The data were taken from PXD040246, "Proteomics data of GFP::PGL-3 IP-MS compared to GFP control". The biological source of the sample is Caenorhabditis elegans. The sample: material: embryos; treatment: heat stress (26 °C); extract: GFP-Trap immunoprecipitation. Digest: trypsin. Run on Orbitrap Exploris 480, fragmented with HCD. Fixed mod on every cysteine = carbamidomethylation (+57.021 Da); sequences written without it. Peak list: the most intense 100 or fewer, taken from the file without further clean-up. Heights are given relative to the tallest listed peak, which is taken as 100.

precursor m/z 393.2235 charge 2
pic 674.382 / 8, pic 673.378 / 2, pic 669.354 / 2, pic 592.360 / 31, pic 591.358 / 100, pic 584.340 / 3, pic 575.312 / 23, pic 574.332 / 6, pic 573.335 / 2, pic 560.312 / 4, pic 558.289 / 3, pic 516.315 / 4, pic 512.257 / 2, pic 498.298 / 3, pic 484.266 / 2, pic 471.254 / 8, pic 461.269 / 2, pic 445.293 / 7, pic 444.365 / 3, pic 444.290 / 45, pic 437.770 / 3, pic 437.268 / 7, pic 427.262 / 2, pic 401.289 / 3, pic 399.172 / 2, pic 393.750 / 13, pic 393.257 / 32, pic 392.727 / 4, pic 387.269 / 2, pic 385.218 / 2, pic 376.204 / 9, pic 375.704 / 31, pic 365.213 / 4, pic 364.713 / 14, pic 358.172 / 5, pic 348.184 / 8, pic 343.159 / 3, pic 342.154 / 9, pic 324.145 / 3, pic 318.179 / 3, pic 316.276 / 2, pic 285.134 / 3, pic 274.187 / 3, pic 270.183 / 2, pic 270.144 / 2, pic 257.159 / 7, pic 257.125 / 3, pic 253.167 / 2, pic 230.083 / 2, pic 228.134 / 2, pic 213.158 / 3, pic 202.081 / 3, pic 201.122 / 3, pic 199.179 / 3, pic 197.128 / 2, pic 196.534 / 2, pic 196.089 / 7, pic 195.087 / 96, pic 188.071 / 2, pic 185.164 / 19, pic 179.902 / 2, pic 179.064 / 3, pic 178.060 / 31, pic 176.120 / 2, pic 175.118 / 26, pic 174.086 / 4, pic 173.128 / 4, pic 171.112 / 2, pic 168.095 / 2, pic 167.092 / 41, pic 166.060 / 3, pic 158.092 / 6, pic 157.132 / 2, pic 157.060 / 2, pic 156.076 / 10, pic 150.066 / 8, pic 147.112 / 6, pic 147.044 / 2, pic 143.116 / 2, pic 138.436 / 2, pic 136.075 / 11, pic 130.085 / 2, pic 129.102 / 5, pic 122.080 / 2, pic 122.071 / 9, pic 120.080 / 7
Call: GHFGIVR
Confidence in the match: 0.99
Modifications: none | Molecular formula: C36H56N12O8 | Mass error: -2.5 ppm | Share of listed intensity explained: 59% | Backbone bonds with an ion: 6 of 6 | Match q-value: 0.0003 | Source protein: Transcription elongation factor SPT5 (spt-5, Q21338) | Protein positions: 745-751 | Species: Caenorhabditis elegans | Stretches of unproven order: none
Ions assigned: F immonium = 120.08, internal GI-CO = 143.12, y1-NH3 = 158.09, a2 = 167.09, a2 iso1 = 168.10, internal GI = 171.11, y1 = 175.12, y1 iso1 = 176.12, internal IV-CO = 185.16, b2 = 195.09, b2 iso1 = 196.09, internal IV = 213.16, y2-NH3 = 257.16, y2 = 274.19, internal HF = 285.13, internal FGI = 318.18, b3-H2O = 324.15, b3 = 342.15, b3 iso1 = 343.16, y6++ = 364.71, y6++ iso1 = 365.21, y3 = 387.27, b4 = 399.17, y4-NH3 = 427.26, y4 = 444.29, y4 iso1 = 445.29, a5 = 484.27, b5 = 512.26, y5-NH3 = 574.33, y5 = 591.36, y5 iso1 = 592.36